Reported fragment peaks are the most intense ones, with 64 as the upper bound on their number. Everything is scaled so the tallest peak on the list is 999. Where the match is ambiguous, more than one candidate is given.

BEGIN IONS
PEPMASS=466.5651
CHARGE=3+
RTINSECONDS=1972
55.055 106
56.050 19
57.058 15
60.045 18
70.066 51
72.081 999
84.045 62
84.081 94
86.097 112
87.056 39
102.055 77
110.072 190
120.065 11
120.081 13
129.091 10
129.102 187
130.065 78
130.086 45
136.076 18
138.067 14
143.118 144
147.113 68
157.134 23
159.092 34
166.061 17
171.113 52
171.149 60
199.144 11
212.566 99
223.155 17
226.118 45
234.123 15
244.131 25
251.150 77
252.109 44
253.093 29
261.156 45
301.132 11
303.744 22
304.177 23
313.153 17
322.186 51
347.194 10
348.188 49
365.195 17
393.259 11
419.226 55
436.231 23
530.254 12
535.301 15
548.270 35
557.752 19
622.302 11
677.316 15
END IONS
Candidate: VALHNWEEASNK [high, 99%]
Modified residues: none | Molecular formula: C61H92N18O20 | Monoisotopic mass: 1396.6735 Da | Error: -0.0 ppm | Matched intensity: 78% | Residues the ladder does not order: V1-A2, H4-N5
Peaks accounted for: imm(V) at 72.081, imm(H) at 110.072, y_1-H2O at 129.102, a_2 at 143.118, imm(L/I) at 86.097, imm(K-NH3) at 84.081, imm(E) at 102.055, int. LH at 251.150, y_1 at 147.113, imm(E-H2O) at 84.045, y_4 at 419.226, b_2 at 171.113, int. ALH at 322.186, y_3 at 348.188, y_1-NH3 at 130.086, y_2 at 261.156, int. HN at 252.109, imm(N) at 87.056, y_5 at 548.270, imm(W) at 159.092, y_2-NH3 at 244.131, int. ALHN at 436.231, y_9++ at 557.752, imm(S) at 60.045, int. LHN at 365.195, int. LH-CO at 223.155, b_5 at 535.301, y_6 at 677.316, y_5-H2O at 530.254, int. NW at 301.132

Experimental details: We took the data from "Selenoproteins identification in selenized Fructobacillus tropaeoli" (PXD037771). Source species: Fructobacillus tropaeoli. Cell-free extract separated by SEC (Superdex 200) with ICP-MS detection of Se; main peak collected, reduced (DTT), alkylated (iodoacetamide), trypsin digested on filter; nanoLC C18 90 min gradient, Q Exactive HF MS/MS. Conditions of this sample: strain: CRL 2034; material: cell-free extract; medium: MRSf; time: 24 h growth; extract: size-exclusion chromatography selenium peak fraction, trypsin digest. Proteins were proteolysed with trypsin. Fragmentation by HCD; spectra measured on Q Exactive HF.